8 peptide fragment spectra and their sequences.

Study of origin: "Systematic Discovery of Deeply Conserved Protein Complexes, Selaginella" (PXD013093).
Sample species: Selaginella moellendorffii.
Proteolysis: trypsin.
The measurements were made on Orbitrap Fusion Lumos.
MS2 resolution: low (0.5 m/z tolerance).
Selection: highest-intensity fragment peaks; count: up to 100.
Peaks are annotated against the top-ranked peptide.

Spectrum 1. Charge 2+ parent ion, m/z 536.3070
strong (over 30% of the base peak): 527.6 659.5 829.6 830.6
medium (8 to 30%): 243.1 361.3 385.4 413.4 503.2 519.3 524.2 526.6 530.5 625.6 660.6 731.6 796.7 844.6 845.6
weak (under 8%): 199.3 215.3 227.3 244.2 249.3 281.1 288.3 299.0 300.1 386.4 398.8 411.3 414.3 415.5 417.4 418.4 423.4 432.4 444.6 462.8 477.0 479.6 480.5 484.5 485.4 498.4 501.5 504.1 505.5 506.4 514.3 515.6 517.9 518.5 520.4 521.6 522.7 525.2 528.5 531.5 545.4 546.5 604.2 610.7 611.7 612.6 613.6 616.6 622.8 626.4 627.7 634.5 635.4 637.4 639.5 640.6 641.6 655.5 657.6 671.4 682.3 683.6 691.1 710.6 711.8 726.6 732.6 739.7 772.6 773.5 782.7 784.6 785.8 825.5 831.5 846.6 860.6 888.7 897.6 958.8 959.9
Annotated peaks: y2 (288.3), y3 (417.4), y4 (530.5), y5 (659.5), y6 (772.6), y7 (829.6), b2 (243.1), b4 (413.4), b6 (655.5), b7 (784.6), b8 (897.6), a2 (215.3), a4 (385.4), p-H2O++ (527.6), b4 13C (414.3), y3 13C (418.4), y4 13C (531.5), y5 13C (660.6), y6 13C (773.5), y7 13C (830.6)
Interpretation: LEGLELELR
Reliability: very strong
Precursor mass error: +2.1 ppm
Cleavages seen: 7 of 8

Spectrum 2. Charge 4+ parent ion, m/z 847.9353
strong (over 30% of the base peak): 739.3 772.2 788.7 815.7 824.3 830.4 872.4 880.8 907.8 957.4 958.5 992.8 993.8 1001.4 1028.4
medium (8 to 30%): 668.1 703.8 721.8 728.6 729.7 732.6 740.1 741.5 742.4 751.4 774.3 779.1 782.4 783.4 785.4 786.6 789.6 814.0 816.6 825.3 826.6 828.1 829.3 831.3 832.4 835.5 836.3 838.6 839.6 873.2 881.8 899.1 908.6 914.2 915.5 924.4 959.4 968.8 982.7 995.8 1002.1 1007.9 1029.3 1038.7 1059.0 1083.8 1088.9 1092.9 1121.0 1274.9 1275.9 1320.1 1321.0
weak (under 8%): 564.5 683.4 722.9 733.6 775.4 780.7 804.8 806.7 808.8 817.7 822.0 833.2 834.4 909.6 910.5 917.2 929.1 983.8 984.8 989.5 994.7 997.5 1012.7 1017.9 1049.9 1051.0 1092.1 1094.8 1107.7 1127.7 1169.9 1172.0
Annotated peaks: y14++ (772.2), y16++ (872.4), y17++ (907.8), y18++ (957.4), y19++ (992.8), y20++ (1028.4), y21++ (1092.1), b6 (751.4), b12++ (668.1), b14++ (739.3), b15++ (788.7), b16++ (824.3), b17++ (880.8), b7-H2O (830.4), y21+++ or y13++ (728.6), b7-H2O 13C (831.3)
Interpretation: LFQPHKPVTTGQAAVALSSGEASEHIGEELER
Reliability: very strong
Precursor mass error: +1.8 ppm
Cleavages seen: 9 of 31

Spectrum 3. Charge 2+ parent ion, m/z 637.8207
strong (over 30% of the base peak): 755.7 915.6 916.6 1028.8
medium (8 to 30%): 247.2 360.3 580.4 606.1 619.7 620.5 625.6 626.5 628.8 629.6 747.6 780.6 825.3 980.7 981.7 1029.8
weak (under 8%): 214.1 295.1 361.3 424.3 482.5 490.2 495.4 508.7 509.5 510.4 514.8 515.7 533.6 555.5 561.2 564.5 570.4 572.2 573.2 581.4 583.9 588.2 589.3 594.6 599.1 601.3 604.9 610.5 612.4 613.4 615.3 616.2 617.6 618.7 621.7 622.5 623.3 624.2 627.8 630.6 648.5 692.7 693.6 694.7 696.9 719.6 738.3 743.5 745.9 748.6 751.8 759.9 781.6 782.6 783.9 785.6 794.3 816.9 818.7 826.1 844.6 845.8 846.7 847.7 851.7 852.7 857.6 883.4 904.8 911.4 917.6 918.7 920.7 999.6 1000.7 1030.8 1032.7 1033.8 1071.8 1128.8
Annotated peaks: y8 (915.6), y9 (1028.8), b2 (247.2), b3 (360.3), b7 (785.6), p-H2O++ (628.8), y8 13C (916.6), y9 13C (1029.8)
Interpretation: VM[Oxidation]IPDNVEVDK
Reliability: very strong
Precursor mass error: +3.5 ppm
Cleavages seen: 3 of 10

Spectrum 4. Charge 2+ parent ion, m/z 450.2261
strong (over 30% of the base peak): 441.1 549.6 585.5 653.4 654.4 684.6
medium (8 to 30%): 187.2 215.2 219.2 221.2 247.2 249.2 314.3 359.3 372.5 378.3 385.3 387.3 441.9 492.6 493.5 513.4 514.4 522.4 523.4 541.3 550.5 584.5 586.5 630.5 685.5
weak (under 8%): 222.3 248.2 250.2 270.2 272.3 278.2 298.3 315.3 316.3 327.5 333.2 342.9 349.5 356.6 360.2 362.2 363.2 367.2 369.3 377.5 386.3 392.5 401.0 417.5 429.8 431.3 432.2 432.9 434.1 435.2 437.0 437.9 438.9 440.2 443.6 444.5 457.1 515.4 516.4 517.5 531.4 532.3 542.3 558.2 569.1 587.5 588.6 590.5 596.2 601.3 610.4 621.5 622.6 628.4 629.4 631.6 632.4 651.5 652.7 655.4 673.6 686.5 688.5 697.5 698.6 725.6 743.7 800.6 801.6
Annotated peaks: y3 (359.3), y4 (522.4), y5 (653.4), b2 (247.2), b3 (378.3), b4 (541.3), a2 (219.2), p-H2O++ (441.1), y4 13C (523.4), b4 13C (542.3), y5 13C (654.4)
Interpretation: VFMYPSR
Reliability: strong
Precursor mass error: +0.6 ppm
Cleavages seen: 3 of 6

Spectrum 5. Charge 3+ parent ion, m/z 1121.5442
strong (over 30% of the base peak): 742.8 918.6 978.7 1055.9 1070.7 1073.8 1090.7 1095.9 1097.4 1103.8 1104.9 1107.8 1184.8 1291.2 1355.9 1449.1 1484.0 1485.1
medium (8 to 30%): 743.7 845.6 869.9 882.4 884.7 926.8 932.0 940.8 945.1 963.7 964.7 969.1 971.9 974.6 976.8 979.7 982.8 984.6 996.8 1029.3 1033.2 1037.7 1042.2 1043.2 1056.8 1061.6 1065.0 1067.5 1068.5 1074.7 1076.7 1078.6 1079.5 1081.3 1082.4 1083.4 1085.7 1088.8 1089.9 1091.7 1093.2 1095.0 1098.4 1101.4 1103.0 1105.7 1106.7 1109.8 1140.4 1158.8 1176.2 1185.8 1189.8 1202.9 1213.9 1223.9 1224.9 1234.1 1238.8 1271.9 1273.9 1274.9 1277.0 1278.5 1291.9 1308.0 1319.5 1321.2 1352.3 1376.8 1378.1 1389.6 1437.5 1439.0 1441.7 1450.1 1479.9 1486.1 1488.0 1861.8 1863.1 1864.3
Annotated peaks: y7 (845.6), y8 (974.6), y9 (1073.8), y10 (1202.9), y11 (1273.9), y13 (1484.0), y13++ (742.8), y17++ (978.7), y19++ (1055.9), y22++ (1234.1), b9 (996.8), b17++ (940.8), b20++ (1081.3), y9 13C (1074.7), y11 13C (1274.9), y13 13C (1485.1)
Interpretation: EPQEAVENVEKPGDEEVPIAEVENELVENK
Reliability: strong
Precursor mass error: +1.7 ppm
Cleavages seen: 10 of 29

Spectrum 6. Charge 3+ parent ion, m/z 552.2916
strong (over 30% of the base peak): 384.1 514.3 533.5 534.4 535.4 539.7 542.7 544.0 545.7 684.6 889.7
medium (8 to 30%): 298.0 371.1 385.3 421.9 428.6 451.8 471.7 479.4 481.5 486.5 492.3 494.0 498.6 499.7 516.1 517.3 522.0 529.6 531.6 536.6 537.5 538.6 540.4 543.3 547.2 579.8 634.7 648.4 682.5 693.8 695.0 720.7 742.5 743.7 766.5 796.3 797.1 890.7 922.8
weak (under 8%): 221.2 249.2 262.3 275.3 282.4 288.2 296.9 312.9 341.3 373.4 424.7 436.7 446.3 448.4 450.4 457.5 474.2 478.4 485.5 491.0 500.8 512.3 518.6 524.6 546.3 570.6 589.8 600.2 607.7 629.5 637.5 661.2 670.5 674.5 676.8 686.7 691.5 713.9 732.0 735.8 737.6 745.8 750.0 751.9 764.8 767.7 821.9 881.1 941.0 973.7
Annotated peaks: y7 (766.5), y7++ (384.1), y8++ (457.5), y12++ (684.6), b2 (288.2), b4 (514.3), b5 (629.5), b6 (742.5), b8++ (494.0), y7 13C (767.7)
Interpretation: TWPEDLFPLQPVGR
Reliability: strong
Precursor mass error: +0.9 ppm
Cleavages seen: 6 of 13

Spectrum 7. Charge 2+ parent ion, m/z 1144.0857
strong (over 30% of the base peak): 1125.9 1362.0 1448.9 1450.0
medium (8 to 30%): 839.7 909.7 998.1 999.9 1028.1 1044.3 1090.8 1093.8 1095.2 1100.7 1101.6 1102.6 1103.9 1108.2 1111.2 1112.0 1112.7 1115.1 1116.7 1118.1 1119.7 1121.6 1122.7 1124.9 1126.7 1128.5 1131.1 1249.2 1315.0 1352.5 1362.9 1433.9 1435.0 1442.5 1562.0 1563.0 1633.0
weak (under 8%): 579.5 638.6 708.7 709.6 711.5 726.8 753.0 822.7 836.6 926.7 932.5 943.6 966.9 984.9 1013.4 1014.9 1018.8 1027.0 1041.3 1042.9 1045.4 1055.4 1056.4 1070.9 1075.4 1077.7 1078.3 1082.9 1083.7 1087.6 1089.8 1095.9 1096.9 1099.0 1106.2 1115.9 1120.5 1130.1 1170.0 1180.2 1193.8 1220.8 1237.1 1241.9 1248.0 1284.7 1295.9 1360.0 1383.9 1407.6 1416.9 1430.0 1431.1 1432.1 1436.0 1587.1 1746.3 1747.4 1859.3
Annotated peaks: y8 (836.6), y11 (1193.8), y13 (1362.0), y14 (1448.9), y15 (1562.0), y16 (1633.0), y18 (1859.3), b8 (839.7), b9 (926.7), b6-NH3 (638.6), b7-H2O (708.7), b7-NH3 (709.6), b8-NH3 (822.7), b9-NH3 (909.7), b14-H2O (1433.9), y13 13C (1362.9), b14-H2O 13C (1435.0), y14 13C (1450.0), y15 13C (1563.0)
Interpretation: QNSVILAISPANQDIATSDAMK
Reliability: strong
Precursor mass error: +1.9 ppm
Cleavages seen: 7 of 21

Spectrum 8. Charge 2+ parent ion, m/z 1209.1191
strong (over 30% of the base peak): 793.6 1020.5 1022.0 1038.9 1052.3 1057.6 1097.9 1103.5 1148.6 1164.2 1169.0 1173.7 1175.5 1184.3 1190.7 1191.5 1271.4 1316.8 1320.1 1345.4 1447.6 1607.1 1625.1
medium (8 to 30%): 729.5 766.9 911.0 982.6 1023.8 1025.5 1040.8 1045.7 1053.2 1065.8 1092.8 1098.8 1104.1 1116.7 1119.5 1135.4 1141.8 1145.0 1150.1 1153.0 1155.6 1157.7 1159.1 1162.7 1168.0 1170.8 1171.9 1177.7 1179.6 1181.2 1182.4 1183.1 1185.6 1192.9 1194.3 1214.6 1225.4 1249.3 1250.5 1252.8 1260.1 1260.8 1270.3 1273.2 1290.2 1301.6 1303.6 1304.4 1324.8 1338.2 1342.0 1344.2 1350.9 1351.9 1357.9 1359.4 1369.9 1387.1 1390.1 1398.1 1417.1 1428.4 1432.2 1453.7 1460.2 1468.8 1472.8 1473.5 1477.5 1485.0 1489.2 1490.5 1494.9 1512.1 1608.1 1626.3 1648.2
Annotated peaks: y7 (793.6), y9 (1020.5), y10 (1148.6), b15 (1625.1), b12-NH3 (1252.8), b14-NH3 (1494.9), b15 13C (1626.3)
Interpretation: ELLTVLTGENAQQNLPSISM[Oxidation]DK
Reliability: strong
Precursor mass error: +3.3 ppm
Cleavages seen: 3 of 21